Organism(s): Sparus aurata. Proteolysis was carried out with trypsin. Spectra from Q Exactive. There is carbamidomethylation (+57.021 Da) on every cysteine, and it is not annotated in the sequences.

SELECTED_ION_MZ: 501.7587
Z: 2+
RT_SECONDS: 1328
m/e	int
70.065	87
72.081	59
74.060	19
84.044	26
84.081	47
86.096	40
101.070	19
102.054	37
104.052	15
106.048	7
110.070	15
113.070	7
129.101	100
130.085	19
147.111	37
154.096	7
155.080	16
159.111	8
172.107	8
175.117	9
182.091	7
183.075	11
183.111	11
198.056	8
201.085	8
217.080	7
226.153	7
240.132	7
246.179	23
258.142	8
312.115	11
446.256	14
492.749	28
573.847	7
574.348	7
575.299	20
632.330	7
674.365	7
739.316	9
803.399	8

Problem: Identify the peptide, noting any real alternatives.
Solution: {"QAEVEAEVK": "99%"}

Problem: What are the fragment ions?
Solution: 72.081 [imm V]; 84.044 [imm E-H2O]; 84.081 [imm K-NH3]; 101.070 [a1]; 102.054 [imm E]; 129.101 [y1-H2O]; 130.085 [y1-NH3]; 147.111 [y1]; 172.107 [a2]; 182.091 [b2-H2O]; 183.075 [b2-NH3]; 246.179 [y2]; 312.115 [b3-NH3]; 446.256 [y4]; 492.749 [parent-H2O^2+]; 575.299 [y5]; 674.365 [y6]; 739.316 [b7-H2O]; 803.399 [y7]

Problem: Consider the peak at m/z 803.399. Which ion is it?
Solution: At m/z 803.399 the ion is y7, which denotes the last 7 residues (EVEAEVK), charge 1+.

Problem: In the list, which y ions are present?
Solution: y1, y2, y4, y5, y6 and y7.